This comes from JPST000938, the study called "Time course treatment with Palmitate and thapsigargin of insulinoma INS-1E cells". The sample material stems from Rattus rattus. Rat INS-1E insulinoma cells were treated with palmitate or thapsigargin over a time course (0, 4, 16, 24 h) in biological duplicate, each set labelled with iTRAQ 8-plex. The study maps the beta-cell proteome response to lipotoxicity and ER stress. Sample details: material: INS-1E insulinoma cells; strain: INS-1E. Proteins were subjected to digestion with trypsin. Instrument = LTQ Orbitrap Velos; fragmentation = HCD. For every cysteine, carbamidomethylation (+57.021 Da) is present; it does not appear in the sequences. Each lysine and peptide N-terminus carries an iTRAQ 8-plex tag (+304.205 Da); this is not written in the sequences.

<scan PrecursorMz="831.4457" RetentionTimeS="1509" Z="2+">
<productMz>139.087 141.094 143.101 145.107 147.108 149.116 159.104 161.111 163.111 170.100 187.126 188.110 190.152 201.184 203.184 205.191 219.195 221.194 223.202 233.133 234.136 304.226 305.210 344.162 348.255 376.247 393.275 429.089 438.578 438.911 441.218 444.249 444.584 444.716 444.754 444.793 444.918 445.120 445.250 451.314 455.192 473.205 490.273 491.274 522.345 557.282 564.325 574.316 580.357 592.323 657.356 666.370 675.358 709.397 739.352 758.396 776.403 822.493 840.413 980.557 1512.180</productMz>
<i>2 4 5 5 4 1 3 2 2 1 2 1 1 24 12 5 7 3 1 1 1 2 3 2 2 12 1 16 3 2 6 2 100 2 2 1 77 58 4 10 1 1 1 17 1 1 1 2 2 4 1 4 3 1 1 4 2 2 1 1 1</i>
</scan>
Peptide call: ADTM[+15.9949]TLEEK
How sure: highly likely, 90%
Formula: C56[13C]14H120N16[15N]2O25S; Monoisotopic mass: 1660.8803 Da; Error: -2.1 ppm; Share of listed intensity explained: 14%
Fragment annotation:
305.210,tag ion
348.255,a1
376.247,b1
451.314,y1
491.274,b2
564.325,a3
574.316,b3-H2O
580.357,y2
592.323,b3
675.358,b4-CH4SO
709.397,y3
739.352,b4
776.403,b5-CH4SO
822.493,y4
840.413,b5